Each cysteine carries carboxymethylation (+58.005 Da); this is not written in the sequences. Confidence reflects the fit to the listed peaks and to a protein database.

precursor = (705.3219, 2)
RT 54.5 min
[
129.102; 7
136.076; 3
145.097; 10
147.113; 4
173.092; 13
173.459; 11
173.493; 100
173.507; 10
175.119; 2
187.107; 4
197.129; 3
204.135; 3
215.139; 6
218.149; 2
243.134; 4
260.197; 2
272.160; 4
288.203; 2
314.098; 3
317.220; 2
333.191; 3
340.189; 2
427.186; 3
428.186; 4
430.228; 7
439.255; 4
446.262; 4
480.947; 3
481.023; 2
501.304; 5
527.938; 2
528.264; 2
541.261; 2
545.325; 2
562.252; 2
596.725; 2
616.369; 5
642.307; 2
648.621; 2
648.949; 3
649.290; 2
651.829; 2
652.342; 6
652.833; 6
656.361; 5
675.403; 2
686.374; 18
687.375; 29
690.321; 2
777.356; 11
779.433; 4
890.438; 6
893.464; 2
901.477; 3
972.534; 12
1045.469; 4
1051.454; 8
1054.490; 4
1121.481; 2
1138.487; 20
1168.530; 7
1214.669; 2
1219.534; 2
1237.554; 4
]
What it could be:
- TAVSCLSQNDWK (99%)
Modified residues: only the fixed ones | Chemical formula: C59H92N16O22S | Theoretical neutral mass: 1408.6293 Da | Mass error: -0.0 ppm | Explained intensity: 23% | Neutral mass: 1408.629 Da | Order taken from the database: T1-A2, Q8-D10
Peak assignments: y(1)-H2O 129.102 | a(2) 145.097 | y(1) 147.113 | b(2) 173.092 | b(3) 272.160 | y(2) 333.191 | y(5) 690.321 | y(6) 777.356 | y(7) 890.438 | y(8) 1051.454 | y(9) 1138.487 | y(10)-H2O 1219.534 | y(10) 1237.554

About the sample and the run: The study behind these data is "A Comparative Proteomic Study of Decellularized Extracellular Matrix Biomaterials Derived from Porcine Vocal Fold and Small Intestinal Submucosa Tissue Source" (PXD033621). Source species: Sus scrofa. Recorded for this sample: material: vocal fold; treatment: native (not decellularized). Digestion: trypsin. Run on Orbitrap Fusion.